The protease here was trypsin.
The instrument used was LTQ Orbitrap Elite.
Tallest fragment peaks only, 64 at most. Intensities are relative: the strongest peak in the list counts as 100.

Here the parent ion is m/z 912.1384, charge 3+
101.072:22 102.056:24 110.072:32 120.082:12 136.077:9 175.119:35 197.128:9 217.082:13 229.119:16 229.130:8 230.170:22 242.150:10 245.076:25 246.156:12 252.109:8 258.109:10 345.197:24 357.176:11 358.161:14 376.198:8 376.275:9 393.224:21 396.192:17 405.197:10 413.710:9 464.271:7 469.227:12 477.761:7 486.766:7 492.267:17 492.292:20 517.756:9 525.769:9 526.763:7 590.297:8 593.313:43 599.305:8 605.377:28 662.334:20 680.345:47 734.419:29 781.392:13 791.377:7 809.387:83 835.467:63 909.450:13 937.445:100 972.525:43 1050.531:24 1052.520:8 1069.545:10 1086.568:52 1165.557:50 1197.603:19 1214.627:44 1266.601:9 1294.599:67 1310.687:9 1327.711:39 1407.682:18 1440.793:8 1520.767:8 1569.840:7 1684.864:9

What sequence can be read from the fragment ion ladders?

The neutral mass calculated from the precursor m/z 912.1384 and charge 3+ is 2733.393 Da.

y ions: C-terminus first, starting mass water plus a proton (19.018):
y1 175.119: +156.101 = R
y2 246.156: +71.037 = A
y3 393.224: +147.068 = F
y4 492.292: +99.068 = V
y5 605.377: +113.085 = L/I
y6 734.419: +129.042 = E
y7 835.467: +101.048 = T
y8 972.525: +137.058 = H
y9 1086.568: +114.043 = N
y10 1214.627: +128.059 = Q
y11 1327.711: +113.084 = L/I
y12 1440.793: +113.082 = L/I
y13 1569.840: +129.047 = E
y14 1684.864: +115.024 = D
Delta (MH+ - last y): 1049.54 = a stretch that the mass alone does not identify

b series (read from the N-terminus; start 1.007, a proton):
b1 345.197: +344.190 = D with the terminal +229.16
b2 492.267: +147.070 = F
b3 593.313: +101.046 = T
b4 680.345: +87.032 = S
b5 809.387: +129.042 = E
b6 937.445: +128.058 = Q
b7 1050.531: +113.086 = L/I
b8 1165.557: +115.026 = D
b9 1294.599: +129.042 = E
b10 1407.682: +113.083 = L/I
b11 1520.767: +113.085 = L/I

Matched to (tmt)-DFTSEQIDEILQNHTEIVFAR, 2733.381 Da calc. The masses do not tell L from I, so that choice is not read from the ladders.

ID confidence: 0.99
Interpreted peaks:
- 101.072: Q immonium
- 102.056: E immonium
- 110.072: H immonium
- 120.082: F immonium
- 175.119: y1
- 217.082: SE internal
- 229.119: ID internal
- 229.130: y2-NH3
- 230.170: cleaved tag
- 242.150: QI internal
- 245.076: DE internal
- 246.156: y2
- 252.109: NH internal
- 258.109: EQ internal
- 345.197: b1
- 357.176: QID internal
- 358.161: IDE internal
- 376.198: y3-NH3
- 393.224: y3
- 464.271: a2
- 477.761: y8-H2O++
- 486.766: y8++
- 492.267: b2
- 492.292: y4
- 593.313: b3
- 599.305: y10-NH3++
- 605.377: y5
- 662.334: b4-H2O
- 680.345: b4
- 734.419: y6
- 781.392: a5
- 791.377: b5-H2O
- 809.387: b5
- 835.467: y7
- 909.450: a6
- 937.445: b6
- 972.525: y8
- 1050.531: b7
- 1069.545: y9-NH3
- 1086.568: y9
- 1165.557: b8
- 1197.603: y10-NH3
- 1214.627: y10
- 1266.601: a9
- 1294.599: b9
- 1310.687: y11-NH3
- 1327.711: y11
- 1407.682: b10
- 1440.793: y12
- 1520.767: b11
- 1569.840: y13
- 1684.864: y14